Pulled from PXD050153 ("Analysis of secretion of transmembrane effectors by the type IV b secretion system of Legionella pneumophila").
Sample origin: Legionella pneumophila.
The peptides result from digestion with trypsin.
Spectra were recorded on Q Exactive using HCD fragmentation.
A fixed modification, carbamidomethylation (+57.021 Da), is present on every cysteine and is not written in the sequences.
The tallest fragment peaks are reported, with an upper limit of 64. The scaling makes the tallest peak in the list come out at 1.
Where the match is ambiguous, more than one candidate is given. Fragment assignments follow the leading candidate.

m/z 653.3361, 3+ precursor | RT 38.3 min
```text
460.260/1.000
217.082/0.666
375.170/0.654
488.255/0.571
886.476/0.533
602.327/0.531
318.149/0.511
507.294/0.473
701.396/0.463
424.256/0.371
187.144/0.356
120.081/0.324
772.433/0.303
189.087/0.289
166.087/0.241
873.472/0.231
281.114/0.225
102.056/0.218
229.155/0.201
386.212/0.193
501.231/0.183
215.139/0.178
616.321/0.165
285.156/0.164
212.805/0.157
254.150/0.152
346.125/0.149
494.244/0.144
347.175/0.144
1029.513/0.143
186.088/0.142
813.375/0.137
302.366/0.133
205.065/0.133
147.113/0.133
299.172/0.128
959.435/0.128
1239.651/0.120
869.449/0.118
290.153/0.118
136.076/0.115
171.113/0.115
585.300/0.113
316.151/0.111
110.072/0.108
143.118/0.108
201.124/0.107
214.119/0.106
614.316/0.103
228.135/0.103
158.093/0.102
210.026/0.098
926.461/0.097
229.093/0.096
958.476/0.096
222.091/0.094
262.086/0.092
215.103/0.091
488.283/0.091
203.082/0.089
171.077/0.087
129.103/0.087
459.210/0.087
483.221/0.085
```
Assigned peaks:
147.113 → y1 +K
488.283 → y4 +NNI
602.327 → y5 +N
701.396 → y6 +V
772.433 → y7 +A
886.476 → y8 +N
217.082 → b2 +SE
316.151 → b3 +V
501.231 → b5 +NA
614.316 → b6 +L
959.435 → b9 +SEQ(deam)
129.103 → y1-H2O
585.300 → y5-NH3
869.449 → y8-NH3
483.221 → b5-H2O
189.087 → a2
285.156 → int VNA
299.172 → int NAL
346.125 → int SEQ(deam)
459.210 → int LSEQ(deam)
102.056 → imm(E)
Assignment: SEVNALSEQ(deam)INAVNNNIK
Estimated probability: 90%
Alternative assignments: -
Formula: C81H136N24O32
Explained intensity: 34%
Backbone bonds with an ion: 11 of 17
Order taken from the database: S1-E2, N4-A5, S7-Q9, N15-I17